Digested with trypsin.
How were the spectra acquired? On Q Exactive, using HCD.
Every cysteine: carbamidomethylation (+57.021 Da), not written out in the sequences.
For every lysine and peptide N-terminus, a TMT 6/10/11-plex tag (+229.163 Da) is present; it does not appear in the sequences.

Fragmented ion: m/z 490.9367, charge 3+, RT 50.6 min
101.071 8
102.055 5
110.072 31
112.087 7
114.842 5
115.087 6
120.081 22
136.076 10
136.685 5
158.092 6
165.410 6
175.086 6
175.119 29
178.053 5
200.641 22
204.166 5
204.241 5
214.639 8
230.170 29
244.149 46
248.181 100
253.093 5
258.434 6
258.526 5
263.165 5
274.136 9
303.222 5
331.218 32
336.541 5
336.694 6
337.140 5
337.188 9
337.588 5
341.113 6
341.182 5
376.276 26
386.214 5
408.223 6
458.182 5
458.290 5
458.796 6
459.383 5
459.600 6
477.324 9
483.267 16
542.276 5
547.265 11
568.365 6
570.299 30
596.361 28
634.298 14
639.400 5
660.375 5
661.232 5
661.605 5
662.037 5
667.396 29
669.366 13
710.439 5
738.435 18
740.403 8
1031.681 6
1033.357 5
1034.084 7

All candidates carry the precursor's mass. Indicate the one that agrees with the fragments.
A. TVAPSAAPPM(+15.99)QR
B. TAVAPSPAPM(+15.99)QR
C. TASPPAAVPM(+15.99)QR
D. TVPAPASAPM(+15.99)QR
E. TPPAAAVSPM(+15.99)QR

TPPAAAVSPM(+15.99)QR (E). Matched b and y ion counts: 4 for A, 4 for B, 4 for C, 4 for D and 8 for E.

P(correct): 99%
Marked peaks:
b(1)	331.22
y(5)-CH4SO	570.30
b(5)	667.40
cleaved tag	230.17
y(1)	175.12
b(4)	596.36
b(6)	738.44
y(4)-CH4SO	483.27
y(5)	634.30
y(6)-CH4SO	669.37
y(4)	547.27
y(4)^2	274.14
internal PPAA	337.19
y(7)-CH4SO	740.40
imm. Q	101.07
imm. R-NH3	112.09
internal PPAAA	408.22
y(1)-NH3	158.09
a(4)	568.37
a(5)	639.40
a(6)	710.44
a(1)	303.22
y(3)-CH4SO	386.21